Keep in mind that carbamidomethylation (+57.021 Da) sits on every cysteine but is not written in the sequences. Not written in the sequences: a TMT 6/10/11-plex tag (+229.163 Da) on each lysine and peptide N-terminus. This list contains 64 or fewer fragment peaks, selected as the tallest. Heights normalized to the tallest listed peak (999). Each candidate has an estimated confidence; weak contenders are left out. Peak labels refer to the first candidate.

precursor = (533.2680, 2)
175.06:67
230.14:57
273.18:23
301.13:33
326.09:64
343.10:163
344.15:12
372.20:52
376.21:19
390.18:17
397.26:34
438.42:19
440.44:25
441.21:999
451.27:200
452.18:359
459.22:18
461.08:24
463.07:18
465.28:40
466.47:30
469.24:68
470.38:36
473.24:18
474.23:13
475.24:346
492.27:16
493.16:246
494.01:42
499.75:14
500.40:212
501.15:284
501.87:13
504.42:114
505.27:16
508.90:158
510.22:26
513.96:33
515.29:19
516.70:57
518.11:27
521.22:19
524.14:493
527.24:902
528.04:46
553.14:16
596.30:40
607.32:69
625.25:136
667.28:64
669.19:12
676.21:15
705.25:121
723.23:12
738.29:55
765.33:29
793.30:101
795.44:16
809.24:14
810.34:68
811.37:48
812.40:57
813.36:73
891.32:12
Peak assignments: y1+ +R (175.06), y3+ +PA (343.10), y4+ +S[Phospho] (510.22), y5+ +P (607.32), y7+ +AS (765.33), b1+ +A (301.13), b2+ +A (372.20), y3-NH3+ (326.09), y4-NH3+ (493.16), y6-H3PO4+ (596.30), y7-H3PO4+ (667.28), b3-H2O+ (441.21), b5-H3PO4+ (625.25), b5-H2O+ (705.25), b7-H3PO4+ (793.30), a1+ (273.18), p-H2O++ (524.14), y4-NH3+ isotope (494.01)
Putative peptide: AASPS[Phospho]PAR, uncertain, 55%; or AAS[Phospho]PSPAR, uncertain, 45%
Protein match: Calmodulin-regulated spectrin-associated protein 3 (CAMSAP3, Q9P1Y5)
Residues: 754-761
Organism: Homo sapiens

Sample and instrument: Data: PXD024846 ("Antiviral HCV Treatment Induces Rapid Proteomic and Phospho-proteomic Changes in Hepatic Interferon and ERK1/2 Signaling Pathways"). Organism of origin: Homo sapiens. Recorded for this sample: material: liver biopsy; clinical group: chronic hepatitis C virus infection; treatment: before and after direct-acting antiviral therapy mixed in TMT plex. Note that the instrument was Orbitrap Fusion. MS2 resolution: low (0.5 m/z tolerance).